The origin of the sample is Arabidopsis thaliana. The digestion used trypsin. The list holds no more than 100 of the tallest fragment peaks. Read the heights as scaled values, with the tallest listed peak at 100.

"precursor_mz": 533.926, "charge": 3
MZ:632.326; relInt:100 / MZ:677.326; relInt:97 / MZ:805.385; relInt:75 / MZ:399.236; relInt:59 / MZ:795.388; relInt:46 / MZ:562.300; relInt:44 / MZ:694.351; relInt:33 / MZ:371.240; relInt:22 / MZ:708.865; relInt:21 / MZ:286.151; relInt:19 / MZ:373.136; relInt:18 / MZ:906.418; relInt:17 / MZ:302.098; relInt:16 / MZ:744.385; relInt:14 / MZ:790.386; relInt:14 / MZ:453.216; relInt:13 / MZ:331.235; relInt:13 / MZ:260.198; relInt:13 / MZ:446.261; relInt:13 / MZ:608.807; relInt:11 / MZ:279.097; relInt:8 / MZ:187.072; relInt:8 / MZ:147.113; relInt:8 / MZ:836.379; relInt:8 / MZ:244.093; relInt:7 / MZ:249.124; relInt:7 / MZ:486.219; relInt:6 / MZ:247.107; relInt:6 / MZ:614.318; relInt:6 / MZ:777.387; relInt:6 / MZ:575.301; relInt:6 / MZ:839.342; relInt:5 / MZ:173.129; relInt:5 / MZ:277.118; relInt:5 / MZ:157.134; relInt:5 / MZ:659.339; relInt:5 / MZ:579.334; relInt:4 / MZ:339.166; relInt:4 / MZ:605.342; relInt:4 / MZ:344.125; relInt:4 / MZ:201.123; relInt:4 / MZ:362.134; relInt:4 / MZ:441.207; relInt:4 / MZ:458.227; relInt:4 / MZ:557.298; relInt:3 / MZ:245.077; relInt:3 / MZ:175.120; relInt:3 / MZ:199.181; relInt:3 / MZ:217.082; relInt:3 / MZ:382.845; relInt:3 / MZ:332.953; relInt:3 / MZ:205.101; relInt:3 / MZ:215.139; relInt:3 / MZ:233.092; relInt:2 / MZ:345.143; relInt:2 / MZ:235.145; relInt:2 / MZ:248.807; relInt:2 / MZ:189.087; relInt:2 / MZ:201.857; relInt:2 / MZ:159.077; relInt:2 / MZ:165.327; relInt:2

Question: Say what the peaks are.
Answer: [(147.113, "y1 +K"), (260.198, "y2 +L"), (331.235, "y3 +A"), (446.261, "y4 +D"), (575.301, "y5 +E"), (632.326, "y6 +G"), (795.388, "y7 +Y"), (286.151, "b2 +RE"), (399.236, "b3 +I"), (562.300, "b4 +Y"), (677.326, "b5 +D"), (339.166, "b5(2+)"), (805.385, "b6 +Q"), (557.298, "y5-H2O"), (614.318, "y6-H2O"), (906.418, "y8-NH3"), (371.240, "a3"), (777.387, "a6"), (159.077, "int(GE-CO)"), (187.072, "int(GE)"), (217.082, "int(ED-CO)"), (244.093, "int(DQ)"), (245.077, "int(ED)"), (279.097, "int(YD)"), (302.098, "int(GED)"), (373.136, "int(GEDA)")]

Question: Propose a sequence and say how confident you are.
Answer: REIYDQYGEDALK (0.99)

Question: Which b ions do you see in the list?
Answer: b2, b3, b4, b5 and b6.

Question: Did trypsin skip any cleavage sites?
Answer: n = 1; after R1.

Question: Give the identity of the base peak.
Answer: The peak at m/z 632.326 is y6: the last 6 residues (GEDALK), charge 1+.

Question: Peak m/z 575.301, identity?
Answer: It is y5 at m/z 575.301: the last 5 residues (EDALK), charge 1+.